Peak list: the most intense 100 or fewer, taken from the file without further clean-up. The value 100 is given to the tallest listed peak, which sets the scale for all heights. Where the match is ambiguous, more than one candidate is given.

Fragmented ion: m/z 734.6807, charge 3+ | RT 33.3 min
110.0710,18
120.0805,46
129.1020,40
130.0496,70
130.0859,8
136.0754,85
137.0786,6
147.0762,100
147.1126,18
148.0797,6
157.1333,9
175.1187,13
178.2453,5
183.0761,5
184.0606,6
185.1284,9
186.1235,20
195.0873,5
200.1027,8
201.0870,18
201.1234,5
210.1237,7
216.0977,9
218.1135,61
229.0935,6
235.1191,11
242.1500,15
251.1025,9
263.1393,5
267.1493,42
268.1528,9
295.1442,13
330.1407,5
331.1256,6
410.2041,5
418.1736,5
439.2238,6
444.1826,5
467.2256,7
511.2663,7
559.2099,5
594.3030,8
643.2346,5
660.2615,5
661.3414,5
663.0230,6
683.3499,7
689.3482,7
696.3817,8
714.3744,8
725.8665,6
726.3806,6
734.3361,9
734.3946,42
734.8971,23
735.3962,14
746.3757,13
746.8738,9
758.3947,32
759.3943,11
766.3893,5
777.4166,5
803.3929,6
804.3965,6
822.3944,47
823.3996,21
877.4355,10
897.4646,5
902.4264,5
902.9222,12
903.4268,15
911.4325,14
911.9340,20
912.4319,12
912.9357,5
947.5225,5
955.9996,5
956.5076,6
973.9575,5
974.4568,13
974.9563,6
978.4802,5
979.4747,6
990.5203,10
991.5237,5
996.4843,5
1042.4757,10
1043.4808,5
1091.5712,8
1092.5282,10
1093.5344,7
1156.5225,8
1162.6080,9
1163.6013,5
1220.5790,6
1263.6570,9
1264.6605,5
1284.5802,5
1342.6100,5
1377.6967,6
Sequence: FFGKPHYLTATGGNNTDYAQ, probability 0.99
Calculated mass: 2201.0178 Da | Precursor error: +1.1 ppm | Share of listed intensity explained: 57% | From protein: Uncharacterized protein (CTI18_03575, A0A2G8IAC2) | Position in protein: 372-391 | Protein's organism: Prevotella intermedia | Stretches of unproven order: G3-H6, T16-D17
Peak annotations:
147.0762,y1+ +Q
218.1135,y2+ +A
295.1442,b2+ +FF
714.3744,b6+
877.4355,b7+ +Y
439.2238,b7++
990.5203,b8+ +L
1091.5712,b9+ +T
1162.6080,b10+ +A
1263.6570,b11+ +T
1377.6967,b13+ +GG
689.3482,b13++
746.3757,b14++ +N
803.3929,b15++ +N
911.4325,b17++ +TD
130.0496,y1-NH3+
200.1027,y2-H2O+
201.0870,y2-NH3+
902.4264,b17-H2O++
902.9222,b17-NH3++
267.1493,a2+
186.1235,internal GK
216.0977,internal NT
229.0935,internal NN
235.1191,internal PH
330.1407,internal NNT
331.1256,internal NTD
511.2663,internal PHYL
683.3499,internal PHYLTA
110.0710,immonium H
120.0805,immonium F
136.0754,immonium Y
137.0786,immonium Y 13C
148.0797,y1+ 13C
268.1528,a2+ 13C
746.8738,b14++ 13C
903.4268,b17-NH3++ 13C
911.9340,b17++ 13C
912.4319,b17++ 13C2
912.9357,b17++ 13C3
991.5237,b8+ 13C
1163.6013,b10+ 13C
1264.6605,b11+ 13C

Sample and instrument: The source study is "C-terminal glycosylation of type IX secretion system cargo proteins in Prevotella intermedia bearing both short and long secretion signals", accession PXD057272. In terms of species, the sample is from Prevotella intermedia ATCC 25611 = DSM 20706. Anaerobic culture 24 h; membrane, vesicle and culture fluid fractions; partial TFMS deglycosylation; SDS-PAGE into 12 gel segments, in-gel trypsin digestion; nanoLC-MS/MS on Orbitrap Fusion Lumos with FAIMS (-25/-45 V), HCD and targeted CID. Sample details: strain: ATCC 25611; medium: brain-heart infusion and tryptic soy broth with hemin, vitamin K and cysteine; time: 24 h growth. Proteolysis was carried out with trypsin. Acquired on Orbitrap Fusion Lumos.